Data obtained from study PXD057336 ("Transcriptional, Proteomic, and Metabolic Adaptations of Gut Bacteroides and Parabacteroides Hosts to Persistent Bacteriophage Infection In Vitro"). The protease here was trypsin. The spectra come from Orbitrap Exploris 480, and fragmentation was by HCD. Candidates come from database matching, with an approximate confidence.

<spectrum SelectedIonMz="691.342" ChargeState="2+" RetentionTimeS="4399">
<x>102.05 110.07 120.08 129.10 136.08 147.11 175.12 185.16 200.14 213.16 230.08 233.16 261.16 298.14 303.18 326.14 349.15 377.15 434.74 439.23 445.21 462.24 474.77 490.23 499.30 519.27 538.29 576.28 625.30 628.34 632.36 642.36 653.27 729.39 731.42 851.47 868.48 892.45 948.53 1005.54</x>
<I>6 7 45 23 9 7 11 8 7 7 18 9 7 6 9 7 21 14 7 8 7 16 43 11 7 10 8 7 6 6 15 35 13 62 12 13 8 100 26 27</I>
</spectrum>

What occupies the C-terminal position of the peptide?
R = arginine.

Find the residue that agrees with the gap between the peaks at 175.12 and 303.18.
The gap comes to 128.06. The residue that fits is glutamine (Q), residue mass 128.06.

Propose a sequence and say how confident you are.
{"GGDFLYSPIEQR": 0.99}

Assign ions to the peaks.
y1 at 175.12, y2 at 303.18, y5 at 642.36, y6 at 729.39, y7 at 892.45, y8 at 1005.54, b3 at 230.08, b4 at 377.15, b5 at 490.23, a4 at 349.15, a5 at 462.24, FL-CO internal at 233.16, FL internal at 261.16, imm(E) at 102.05, imm(F) at 120.08, imm(Y) at 136.08